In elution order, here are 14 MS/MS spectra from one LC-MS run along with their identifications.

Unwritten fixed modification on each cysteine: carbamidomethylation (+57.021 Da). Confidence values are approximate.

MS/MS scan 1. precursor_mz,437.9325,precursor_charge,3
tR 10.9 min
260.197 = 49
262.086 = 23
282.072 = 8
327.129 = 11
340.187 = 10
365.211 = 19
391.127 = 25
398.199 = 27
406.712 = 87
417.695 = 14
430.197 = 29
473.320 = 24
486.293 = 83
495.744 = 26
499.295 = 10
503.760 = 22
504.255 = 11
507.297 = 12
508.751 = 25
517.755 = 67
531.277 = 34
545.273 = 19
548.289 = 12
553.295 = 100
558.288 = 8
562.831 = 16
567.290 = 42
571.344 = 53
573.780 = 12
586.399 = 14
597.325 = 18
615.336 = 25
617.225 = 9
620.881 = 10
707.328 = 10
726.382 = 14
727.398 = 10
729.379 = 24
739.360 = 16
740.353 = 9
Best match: AVVRDGQLAVRK
P(correct): 0.90
Other possibilities: -
Monoisotopic mass: 1310.7783 Da
Mass error: -2.0 ppm
From protein: Acetyltransferase component of pyruvate dehydrogenase complex (pdhC, Q1D8Y6)
Order not shown by the fragments: V3-Q7, A9-K12
Annotation:
| m/z | ion |
|---|---|
| 473.320 | y4 |
| 562.831 | y10-NH3++ |
| 571.344 | y10++ |
| 586.399 | y5 |
| 620.881 | y11++ |
| 726.382 | b7 |
Probably mixed in: M(+15.99)NEPEIK/2 at m/z 438.71, with y2 260.197, b2 262.086, b3 391.127, y4 486.293, y5 615.336, b5 617.225, y6 729.379

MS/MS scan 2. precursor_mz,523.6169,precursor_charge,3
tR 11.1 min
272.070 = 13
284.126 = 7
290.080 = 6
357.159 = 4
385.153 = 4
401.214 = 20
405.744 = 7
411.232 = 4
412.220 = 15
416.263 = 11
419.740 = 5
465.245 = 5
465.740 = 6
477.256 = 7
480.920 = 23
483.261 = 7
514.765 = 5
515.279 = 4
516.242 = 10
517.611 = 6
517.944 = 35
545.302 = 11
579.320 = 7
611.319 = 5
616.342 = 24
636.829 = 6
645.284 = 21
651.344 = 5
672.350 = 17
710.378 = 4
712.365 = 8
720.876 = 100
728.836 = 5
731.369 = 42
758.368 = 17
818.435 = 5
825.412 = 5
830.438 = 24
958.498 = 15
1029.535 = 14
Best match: KPADKAQVDAELQR
P(correct): 0.99
Other possibilities: -
Monoisotopic mass: 1567.8318 Da
Mass error: -1.9 ppm
From protein: 1,4-alpha-glucan branching enzyme GlgB (glgB, Q1D654)
Order not shown by the fragments: L12-R14
Annotation:
| m/z | ion |
|---|---|
| 284.126 | int(PAD) |
| 411.232 | b8-NH3++ |
| 412.220 | b4 |
| 416.263 | y3 |
| 419.740 | b8++ |
| 477.256 | b9++ |
| 480.920 | y13+++ |
| 517.611 | precursor-H2O+++ |
| 517.944 | precursor-NH3+++ |
| 545.302 | y4 |
| 579.320 | y10++ |
| 611.319 | int(PADKAQ) |
| 616.342 | y5 |
| 636.829 | y11++ |
| 672.350 | y12++ |
| 712.365 | y13-NH3++ |
| 720.876 | y13++ |
| 731.369 | y6 |
| 830.438 | y7 |
| 958.498 | y8 |
| 1029.535 | y9 |
Probably mixed in: ECIEDPER/2 at m/z 524.22, with b2 290.080, y3 401.214, y4 516.242, y5 645.284, y6 758.368

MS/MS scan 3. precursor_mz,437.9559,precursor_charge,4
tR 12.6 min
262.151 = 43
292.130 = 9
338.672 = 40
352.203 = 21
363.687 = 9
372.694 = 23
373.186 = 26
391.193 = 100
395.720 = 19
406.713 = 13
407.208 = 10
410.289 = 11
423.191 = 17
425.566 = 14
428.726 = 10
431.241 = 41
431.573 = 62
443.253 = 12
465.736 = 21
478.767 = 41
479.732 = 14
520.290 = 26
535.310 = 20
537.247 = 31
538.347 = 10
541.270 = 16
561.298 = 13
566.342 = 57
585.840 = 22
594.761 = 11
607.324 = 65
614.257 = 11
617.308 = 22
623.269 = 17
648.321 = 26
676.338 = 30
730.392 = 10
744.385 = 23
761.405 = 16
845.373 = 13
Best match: KRDTDGDGLDDGLESR
P(correct): 0.90
Other possibilities: -
Monoisotopic mass: 1747.7973 Da
Mass error: -1.6 ppm
From protein: Lipoprotein (MXAN_0962, Q1DDQ0)
Order not shown by the fragments: K1-G8, S15-R16
Annotation:
| m/z | ion |
|---|---|
| 262.151 | y2 |
| 373.186 | y3-H2O |
| 391.193 | y3 |
| 423.191 | b8++ |
| 479.732 | b9++ |
| 537.247 | b10++ |
| 561.298 | y5 |
| 594.761 | b11++ |
| 623.269 | b12++ |
| 845.373 | b8 |

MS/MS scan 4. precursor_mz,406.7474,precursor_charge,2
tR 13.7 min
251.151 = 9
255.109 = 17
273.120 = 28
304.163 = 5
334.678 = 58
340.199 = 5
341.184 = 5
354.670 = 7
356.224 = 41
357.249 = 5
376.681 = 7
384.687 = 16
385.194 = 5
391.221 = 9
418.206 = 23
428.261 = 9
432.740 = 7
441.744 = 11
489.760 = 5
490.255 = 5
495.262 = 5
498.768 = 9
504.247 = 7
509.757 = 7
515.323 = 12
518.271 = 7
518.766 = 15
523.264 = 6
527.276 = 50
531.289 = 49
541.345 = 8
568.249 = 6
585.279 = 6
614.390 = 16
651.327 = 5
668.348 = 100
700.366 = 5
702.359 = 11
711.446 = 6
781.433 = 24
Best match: TPVGTPIK
P(correct): 0.90
Other possibilities: -
Monoisotopic mass: 811.4804 Da
Mass error: -0.1 ppm
From protein: M23 peptidase domain protein (MXAN_3554, Q1D6H6)
Order not shown by the fragments: G4-T5, P6-K8
Annotation:
| m/z | ion |
|---|---|
| 356.224 | y7++ |
| 357.249 | y3 |
| 515.323 | y5 |
| 614.390 | y6 |
| 711.446 | y7 |

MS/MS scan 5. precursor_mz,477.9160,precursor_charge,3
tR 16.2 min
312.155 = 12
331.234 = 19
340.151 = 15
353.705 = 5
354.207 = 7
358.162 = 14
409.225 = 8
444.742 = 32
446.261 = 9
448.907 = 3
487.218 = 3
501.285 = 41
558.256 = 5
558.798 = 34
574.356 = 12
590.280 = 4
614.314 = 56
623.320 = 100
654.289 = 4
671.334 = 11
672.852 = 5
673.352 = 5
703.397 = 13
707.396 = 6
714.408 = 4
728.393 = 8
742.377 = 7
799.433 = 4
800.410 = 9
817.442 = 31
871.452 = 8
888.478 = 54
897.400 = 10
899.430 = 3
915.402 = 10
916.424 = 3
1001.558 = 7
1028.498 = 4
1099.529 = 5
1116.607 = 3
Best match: SVEDIANEKDLAK
P(correct): 0.99
Other possibilities: -
Monoisotopic mass: 1430.7253 Da
Mass error: +0.6 ppm
From protein: Transcription termination/antitermination protein NusA (nusA, Q1DAM8)
Order not shown by the fragments: L11-K13
Annotation:
| m/z | ion |
|---|---|
| 331.234 | y3 |
| 340.151 | int(EDI-H2O) |
| 358.162 | int(EDI) |
| 409.225 | y7++ |
| 444.742 | y8++ |
| 446.261 | y4 |
| 448.907 | y12+++ |
| 487.218 | int(NEKD) |
| 501.285 | y9++ |
| 558.798 | y10++ |
| 574.356 | y5 |
| 614.314 | y11-H2O++ |
| 623.320 | y11++ |
| 672.852 | y12++ |
| 673.352 | y12++ 13C |
| 703.397 | y6 |
| 799.433 | y7-H2O |
| 800.410 | y7-NH3 |
| 817.442 | y7 |
| 871.452 | y8-NH3 |
| 888.478 | y8 |
| 1001.558 | y9 |

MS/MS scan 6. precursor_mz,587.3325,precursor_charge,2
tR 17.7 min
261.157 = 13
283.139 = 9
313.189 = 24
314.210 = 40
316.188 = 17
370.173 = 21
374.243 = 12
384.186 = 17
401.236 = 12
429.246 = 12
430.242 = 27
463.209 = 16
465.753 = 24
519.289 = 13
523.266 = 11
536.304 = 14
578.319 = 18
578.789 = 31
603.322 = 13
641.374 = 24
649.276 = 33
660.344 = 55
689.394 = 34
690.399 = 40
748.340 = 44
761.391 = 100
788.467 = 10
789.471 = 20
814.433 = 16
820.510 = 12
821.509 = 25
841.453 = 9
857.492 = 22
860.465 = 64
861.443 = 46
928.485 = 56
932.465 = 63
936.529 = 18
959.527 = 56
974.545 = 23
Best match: TIVVTGGGSGIGR
P(correct): 0.90
Other possibilities: -
Monoisotopic mass: 1172.6513 Da
Mass error: -0.8 ppm
From protein: Peroxisomal trans-2-enoyl-CoA reductase (MXAN_0078, Q1DG62)
Order not shown by the fragments: T1-I2, G7-R13
Annotation:
| m/z | ion |
|---|---|
| 314.210 | b3 |
| 603.322 | y7 |
| 660.344 | y8 |
| 761.391 | y9 |
| 860.465 | y10 |
| 959.527 | y11 |
Probably mixed in: TPNAVAVVSGTR/2 at m/z 586.33, with b4 384.186, y5 519.289, y7 689.394, y8 788.467

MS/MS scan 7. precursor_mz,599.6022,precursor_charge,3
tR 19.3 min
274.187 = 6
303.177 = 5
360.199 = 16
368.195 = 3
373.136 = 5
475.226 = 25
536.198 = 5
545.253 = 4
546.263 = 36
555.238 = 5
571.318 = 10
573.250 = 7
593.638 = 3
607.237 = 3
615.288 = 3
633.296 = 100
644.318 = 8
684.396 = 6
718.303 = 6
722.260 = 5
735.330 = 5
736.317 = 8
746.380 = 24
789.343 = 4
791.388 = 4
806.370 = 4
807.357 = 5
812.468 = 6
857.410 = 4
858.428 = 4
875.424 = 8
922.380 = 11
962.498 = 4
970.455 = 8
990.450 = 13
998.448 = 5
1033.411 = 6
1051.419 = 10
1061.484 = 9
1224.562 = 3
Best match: TVAGDEYADELSADNAR
P(correct): 0.99
Other possibilities: -
Monoisotopic mass: 1795.7861 Da
Mass error: -0.7 ppm
From protein: FHA domain/TonB domain protein (MXAN_4867, Q1D2U8)
Order not shown by the fragments: T1-E6, N15-R17
Annotation:
| m/z | ion |
|---|---|
| 360.199 | y3 |
| 373.136 | int(AGDE) |
| 475.226 | y4 |
| 545.253 | a6 |
| 546.263 | y5 |
| 555.238 | b6-H2O |
| 573.250 | b6 |
| 615.288 | y6-H2O |
| 633.296 | y6 |
| 718.303 | b7-H2O |
| 736.317 | b7 |
| 746.380 | y7 |
| 789.343 | b8-H2O |
| 807.357 | b8 |
| 857.410 | y8-H2O |
| 875.424 | y8 |
| 922.380 | b9 |
| 990.450 | y9 |
| 1033.411 | b10-H2O |
| 1051.419 | b10 |
| 1061.484 | y10 |

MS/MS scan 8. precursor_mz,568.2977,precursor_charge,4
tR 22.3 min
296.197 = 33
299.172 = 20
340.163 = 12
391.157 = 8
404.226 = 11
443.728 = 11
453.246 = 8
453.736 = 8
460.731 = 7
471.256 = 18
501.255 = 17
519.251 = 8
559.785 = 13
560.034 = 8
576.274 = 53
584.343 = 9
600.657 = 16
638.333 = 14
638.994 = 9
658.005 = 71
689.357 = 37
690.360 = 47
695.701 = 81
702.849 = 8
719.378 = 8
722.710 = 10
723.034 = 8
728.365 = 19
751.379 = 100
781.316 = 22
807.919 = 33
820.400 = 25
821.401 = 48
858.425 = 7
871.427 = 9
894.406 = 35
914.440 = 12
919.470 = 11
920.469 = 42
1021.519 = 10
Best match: NALGDGKLPEAEEALRESAATK
P(correct): 0.90
Other possibilities: -
Monoisotopic mass: 2269.1550 Da
Mass error: +2.9 ppm
From protein: FHA domain/tetratricopeptide repeat protein (MXAN_5591, Q1D0U3)
Order not shown by the fragments: G6-K7, A11-K22
Annotation:
| m/z | ion |
|---|---|
| 299.172 | b3 |
| 501.255 | y14+++ |
| 600.657 | y17+++ |
| 638.333 | y12++ |
| 638.994 | y18+++ |
| 658.005 | y19+++ |
| 695.701 | y20+++ |
| 702.849 | y13++ |
| 719.378 | y21+++ |
| 751.379 | y14++ |
| 807.919 | y15++ |

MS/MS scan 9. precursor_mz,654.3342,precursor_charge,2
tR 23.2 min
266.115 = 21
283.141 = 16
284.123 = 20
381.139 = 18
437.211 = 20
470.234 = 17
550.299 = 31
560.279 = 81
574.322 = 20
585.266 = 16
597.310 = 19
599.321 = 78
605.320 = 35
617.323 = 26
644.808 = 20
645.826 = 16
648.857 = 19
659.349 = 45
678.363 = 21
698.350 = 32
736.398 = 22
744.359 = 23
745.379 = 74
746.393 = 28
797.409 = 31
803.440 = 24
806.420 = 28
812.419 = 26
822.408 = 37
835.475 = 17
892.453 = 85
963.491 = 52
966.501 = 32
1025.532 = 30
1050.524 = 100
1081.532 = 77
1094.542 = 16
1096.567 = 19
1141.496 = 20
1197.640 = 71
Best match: ASVSAFQEELAR
P(correct): 0.90
Other possibilities: -
Monoisotopic mass: 1306.6517 Da
Mass error: +1.6 ppm
From protein: Uncharacterized protein (MXAN_1142, Q1DD71)
Order not shown by the fragments: A1-V3, E8-R12
Annotation:
| m/z | ion |
|---|---|
| 599.321 | y5-H2O |
| 617.323 | y5 |
| 645.826 | precursor-NH3++ |
| 745.379 | y6 |
| 892.453 | y7 |
| 963.491 | y8 |
| 1050.524 | y9 |
Probably mixed in: VHEAIQQVETADVPAGHVAYEVVR/4 at m/z 655.09, with b4 437.211, b5 550.299, b6 678.363, y6 736.398, b7 806.420, y11 1197.640

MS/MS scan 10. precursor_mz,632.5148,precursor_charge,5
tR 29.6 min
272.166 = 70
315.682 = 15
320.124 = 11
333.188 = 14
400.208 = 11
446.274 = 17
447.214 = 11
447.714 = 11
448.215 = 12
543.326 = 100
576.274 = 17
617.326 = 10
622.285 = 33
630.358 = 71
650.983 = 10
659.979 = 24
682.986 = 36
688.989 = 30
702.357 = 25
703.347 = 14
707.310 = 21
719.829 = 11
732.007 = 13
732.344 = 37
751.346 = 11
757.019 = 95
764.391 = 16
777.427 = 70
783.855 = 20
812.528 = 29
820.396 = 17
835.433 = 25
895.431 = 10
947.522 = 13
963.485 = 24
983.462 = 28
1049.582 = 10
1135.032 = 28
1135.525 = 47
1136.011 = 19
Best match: HVTGEAHPPDYPHQPSNISFGIFSPLTGR
P(correct): 0.90
Other possibilities: -
Monoisotopic mass: 3157.5370 Da
Mass error: +0.2 ppm
From protein: Methylenetetrahydrofolate--tRNA-(uracil-5-)-methyltransferase TrmFO (trmFO, Q9S449)
Order not shown by the fragments: H1-H7, P8-H13, P15-N17, F20-G21, T27-R29
Annotation:
| m/z | ion |
|---|---|
| 272.166 | y5++ |
| 315.682 | y6++ |
| 333.188 | y3 |
| 446.274 | y4 |
| 543.326 | y5 |
| 622.285 | b17+++ |
| 630.358 | y6 |
| 659.979 | b18+++ |
| 688.989 | b19+++ |
| 719.829 | b13++ |
| 732.344 | b7 |
| 757.019 | b21+++ |
| 777.427 | y7 |
| 783.855 | b14++ |
| 1135.032 | b21++ |
| 1135.525 | b21++ 13C |

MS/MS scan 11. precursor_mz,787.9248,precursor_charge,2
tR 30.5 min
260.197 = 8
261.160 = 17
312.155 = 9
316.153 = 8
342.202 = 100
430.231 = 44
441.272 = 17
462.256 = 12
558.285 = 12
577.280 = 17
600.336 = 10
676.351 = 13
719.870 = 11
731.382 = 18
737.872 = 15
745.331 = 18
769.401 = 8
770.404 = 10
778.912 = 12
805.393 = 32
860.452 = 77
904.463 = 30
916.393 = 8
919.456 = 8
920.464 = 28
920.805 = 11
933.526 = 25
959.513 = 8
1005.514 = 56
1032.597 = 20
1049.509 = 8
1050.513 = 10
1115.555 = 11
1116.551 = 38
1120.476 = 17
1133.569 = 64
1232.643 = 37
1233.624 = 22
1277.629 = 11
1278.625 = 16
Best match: DLLVQTVEVDSDLK with an M+1 precursor
P(correct): 0.90
Other possibilities: -
Monoisotopic mass: 1572.8247 Da
Order not shown by the fragments: D1-L3, S11-D12, L13-K14
Annotation:
| m/z | ion |
|---|---|
| 260.197 | y2 |
| 342.202 | b3 |
| 441.272 | b4 |
| 462.256 | y4 |
| 558.285 | y10-H2O++ |
| 577.280 | y5 |
| 676.351 | y6 |
| 778.912 | precursor-NH3++ |
| 805.393 | y7 |
| 904.463 | y8 |
| 1005.514 | y9 |
| 1115.555 | y10-H2O |
| 1116.551 | y10-NH3 |
| 1133.569 | y10 |
| 1232.643 | y11 |

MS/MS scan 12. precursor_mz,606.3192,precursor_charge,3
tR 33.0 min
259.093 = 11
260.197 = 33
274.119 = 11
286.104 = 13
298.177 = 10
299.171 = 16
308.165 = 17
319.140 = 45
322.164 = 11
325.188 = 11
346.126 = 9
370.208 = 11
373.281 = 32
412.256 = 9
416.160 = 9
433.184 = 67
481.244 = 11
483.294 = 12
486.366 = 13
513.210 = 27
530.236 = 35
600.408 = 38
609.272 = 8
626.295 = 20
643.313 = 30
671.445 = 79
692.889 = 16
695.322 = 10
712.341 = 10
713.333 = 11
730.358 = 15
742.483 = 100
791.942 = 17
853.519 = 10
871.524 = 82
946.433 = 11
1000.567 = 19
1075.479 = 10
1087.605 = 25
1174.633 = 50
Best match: NGFNPLSSEEAANILIK
P(correct): 0.99
Other possibilities: -
Monoisotopic mass: 1815.9367 Da
Mass error: -0.5 ppm
From protein: Uncharacterized protein (MXAN_7390, Q1CVS6)
Order not shown by the fragments: N1-F3, I16-K17
Annotation:
| m/z | ion |
|---|---|
| 259.093 | int(EE) |
| 260.197 | y2 |
| 298.177 | int(PLS) |
| 299.171 | int(ANI) |
| 319.140 | b3 |
| 325.188 | int(NPL) |
| 346.126 | int(SEE) |
| 370.208 | int(AANI) |
| 373.281 | y3 |
| 412.256 | int(ANIL) |
| 416.160 | b4-NH3 |
| 433.184 | b4 |
| 486.366 | y4 |
| 513.210 | b5-NH3 |
| 530.236 | b5 |
| 600.408 | y5 |
| 626.295 | b6-NH3 |
| 671.445 | y6 |
| 692.889 | y13++ |
| 712.341 | b7-H2O |
| 713.333 | b7-NH3 |
| 730.358 | b7 |
| 742.483 | y7 |
| 853.519 | y8-H2O |
| 871.524 | y8 |
| 946.433 | b9 |
| 1000.567 | y9 |
| 1075.479 | b10 |
| 1087.605 | y10 |
| 1174.633 | y11 |

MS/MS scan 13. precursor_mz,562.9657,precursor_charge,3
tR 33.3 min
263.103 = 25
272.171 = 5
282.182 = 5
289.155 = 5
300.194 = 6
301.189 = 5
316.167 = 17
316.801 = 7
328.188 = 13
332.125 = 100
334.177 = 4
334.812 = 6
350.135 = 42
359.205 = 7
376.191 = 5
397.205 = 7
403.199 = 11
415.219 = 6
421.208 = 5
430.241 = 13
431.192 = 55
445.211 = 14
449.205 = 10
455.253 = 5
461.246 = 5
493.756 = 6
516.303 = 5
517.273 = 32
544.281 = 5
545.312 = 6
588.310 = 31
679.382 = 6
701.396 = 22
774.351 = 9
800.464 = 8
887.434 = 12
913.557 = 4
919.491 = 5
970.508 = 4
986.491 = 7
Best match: MNADQTLLVLASASPR
P(correct): 0.99
Other possibilities: -
Monoisotopic mass: 1685.8771 Da
Mass error: -1.1 ppm
From protein: dTTP/UTP pyrophosphatase (MXAN_2642, Q1D912)
Order not shown by the fragments: M1-L7, P15-R16
Annotation:
| m/z | ion |
|---|---|
| 272.171 | y2 |
| 359.205 | y3 |
| 430.241 | y4 |
| 517.273 | y5 |
| 588.310 | y6 |
| 701.396 | y7 |
| 774.351 | b7 |
| 800.464 | y8 |
| 887.434 | b8 |
| 913.557 | y9 |
| 986.491 | b9 |

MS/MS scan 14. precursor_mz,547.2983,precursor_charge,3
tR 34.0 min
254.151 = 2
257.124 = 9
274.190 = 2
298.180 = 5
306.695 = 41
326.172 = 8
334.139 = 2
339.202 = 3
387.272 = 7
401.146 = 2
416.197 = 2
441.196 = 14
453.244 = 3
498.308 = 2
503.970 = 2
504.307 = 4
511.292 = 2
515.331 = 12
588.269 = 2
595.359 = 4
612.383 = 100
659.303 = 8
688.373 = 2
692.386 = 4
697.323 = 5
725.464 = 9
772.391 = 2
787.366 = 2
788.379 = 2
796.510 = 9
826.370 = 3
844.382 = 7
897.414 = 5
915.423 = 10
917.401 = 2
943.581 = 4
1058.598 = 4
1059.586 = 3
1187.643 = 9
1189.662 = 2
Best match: GAGAPVEDFALPQLVR
P(correct): 0.99
Other possibilities: -
Monoisotopic mass: 1638.8730 Da
Mass error: +0.1 ppm
From protein: Heat shock protein 70 family protein (MXAN_5323, Q1D1K0)
Order not shown by the fragments: G1-A4, P5-V6, V15-R16
Annotation:
| m/z | ion |
|---|---|
| 257.124 | b4 |
| 274.190 | y2 |
| 298.180 | y5-NH3++ |
| 306.695 | y5++ |
| 326.172 | int(PVE) |
| 334.139 | int(DFA) |
| 339.202 | int(LPQ) |
| 387.272 | y3 |
| 441.196 | int(PVED) |
| 453.244 | b6 |
| 498.308 | y4-NH3 |
| 515.331 | y4 |
| 588.269 | int(PVEDF) |
| 595.359 | y5-NH3 |
| 612.383 | y5 |
| 659.303 | int(PVEDFA) |
| 692.386 | y12++ |
| 697.323 | b8 |
| 725.464 | y6 |
| 796.510 | y7 |
| 826.370 | b9-H2O |
| 844.382 | b9 |
| 897.414 | b10-H2O |
| 915.423 | b10 |
| 943.581 | y8 |
| 1058.598 | y9 |
| 1187.643 | y10 |

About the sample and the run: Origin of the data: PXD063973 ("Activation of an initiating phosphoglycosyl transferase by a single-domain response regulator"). This sample is of Myxococcus xanthus DK 1622 origin. Sample details: strain: DK1622 background; material: cells. Enzymatic digestion was performed using trypsin. Spectra from Orbitrap Exploris 480, fragmentation method HCD.